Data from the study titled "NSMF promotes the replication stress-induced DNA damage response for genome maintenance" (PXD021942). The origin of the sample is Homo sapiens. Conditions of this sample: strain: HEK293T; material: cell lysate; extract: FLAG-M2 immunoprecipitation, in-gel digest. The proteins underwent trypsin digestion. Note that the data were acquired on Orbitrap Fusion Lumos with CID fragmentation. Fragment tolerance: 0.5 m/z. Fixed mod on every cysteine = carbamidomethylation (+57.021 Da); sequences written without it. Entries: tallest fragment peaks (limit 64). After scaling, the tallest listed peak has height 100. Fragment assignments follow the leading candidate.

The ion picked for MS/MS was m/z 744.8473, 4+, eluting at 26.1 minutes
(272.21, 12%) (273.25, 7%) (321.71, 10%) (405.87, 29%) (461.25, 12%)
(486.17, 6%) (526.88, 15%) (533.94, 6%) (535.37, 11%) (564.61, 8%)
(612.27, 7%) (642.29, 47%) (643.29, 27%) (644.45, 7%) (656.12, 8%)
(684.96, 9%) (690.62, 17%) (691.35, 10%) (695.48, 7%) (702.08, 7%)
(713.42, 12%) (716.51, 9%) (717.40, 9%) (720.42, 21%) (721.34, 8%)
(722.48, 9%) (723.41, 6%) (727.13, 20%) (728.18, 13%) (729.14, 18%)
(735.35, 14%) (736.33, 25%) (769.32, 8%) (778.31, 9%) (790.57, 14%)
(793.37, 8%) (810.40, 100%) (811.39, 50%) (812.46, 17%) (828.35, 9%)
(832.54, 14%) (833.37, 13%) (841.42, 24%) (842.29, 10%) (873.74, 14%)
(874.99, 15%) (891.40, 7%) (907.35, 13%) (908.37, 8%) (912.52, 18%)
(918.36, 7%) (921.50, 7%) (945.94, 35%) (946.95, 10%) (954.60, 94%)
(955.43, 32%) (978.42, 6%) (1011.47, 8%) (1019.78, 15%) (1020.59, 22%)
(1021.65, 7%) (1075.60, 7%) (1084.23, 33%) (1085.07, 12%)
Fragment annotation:
642.29	y(5)
321.71	y(5)^2+
713.42	y(6)
810.40	y(7)
405.87	y(7)^2+
535.37	y(9)^2+
720.42	y(13)^2+
778.31	y(14)^2+
874.99	y(16)^2+
918.36	y(17)^2+
729.14	y(20)^3+
790.57	y(22)^3+
828.35	y(23)^3+
907.35	b(9)
978.42	b(10)
841.42	b(17)^2+
954.60	b(19)^2+
1084.23	b(21)^2+
695.48	y(6)-H2O
793.37	y(7)-NH3
921.50	y(8)-NH3
832.54	b(17)-H2O^2+
811.39	y(7) M+1
908.37	b(9) M+1
Best match: NGADHLLADAYSGHDGSPEMQPAPQNKR [99%]
Elemental formula: C124H190N40O44S | Calculated monoisotopic mass: 2975.3580 Da | Intensity explained: 53% | Order taken from the database: N1-H5, L7-A8, G13-H14, G16-S17, P18-E19, M20-Q21, P24-R28